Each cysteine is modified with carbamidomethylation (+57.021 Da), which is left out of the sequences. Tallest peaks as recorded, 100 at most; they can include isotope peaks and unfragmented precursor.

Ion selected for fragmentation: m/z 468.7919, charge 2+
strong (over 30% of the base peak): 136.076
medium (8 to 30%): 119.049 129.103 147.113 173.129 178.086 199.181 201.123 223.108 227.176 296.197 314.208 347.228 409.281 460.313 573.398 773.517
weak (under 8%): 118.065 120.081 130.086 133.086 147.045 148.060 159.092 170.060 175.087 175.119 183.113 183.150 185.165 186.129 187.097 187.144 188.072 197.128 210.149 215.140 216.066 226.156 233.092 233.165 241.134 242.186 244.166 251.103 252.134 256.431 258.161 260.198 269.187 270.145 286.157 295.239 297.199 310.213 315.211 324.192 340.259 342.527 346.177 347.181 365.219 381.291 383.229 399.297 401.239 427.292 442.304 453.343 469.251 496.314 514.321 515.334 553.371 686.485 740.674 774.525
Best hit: YSLLLSIK
ID confidence: 0.99
Modifications: none | Chemical formula: C45H77N9O12 | Calculated mass: 935.5692 Da | Precursor mass error: +0.1 ppm | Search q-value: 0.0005 | Measured neutral mass: 935.569 Da
Peak assignments:
y1	147.11
y2	260.20
y3	347.23
y4	460.31
y5	573.40
y6	686.49
y7	773.52
b2	251.10
y1-H2O	129.10
y1-NH3	130.09
y2-H2O	242.19
y4-H2O	442.30
b2-H2O	233.09
b3-H2O	346.18
a2	223.11
SL-CO internal	173.13
SL-H2O internal	183.11
LL-CO internal	199.18
SL internal	201.12
LL internal	227.18
SLL-H2O internal	296.20
SLL internal	314.21
LLL internal	340.26
SLLL internal	427.29
Y immonium	136.08
SLL-H2O internal 13C	297.20
SLL internal 13C	315.21
b3-H2O 13C	347.18
y7 13C	774.53

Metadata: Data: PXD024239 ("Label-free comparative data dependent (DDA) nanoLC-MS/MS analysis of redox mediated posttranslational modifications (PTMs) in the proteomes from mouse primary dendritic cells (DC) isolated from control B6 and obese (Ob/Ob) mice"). The sample comes from Mus musculus. Protein cleavage by trypsin. Measured on Q Exactive HF.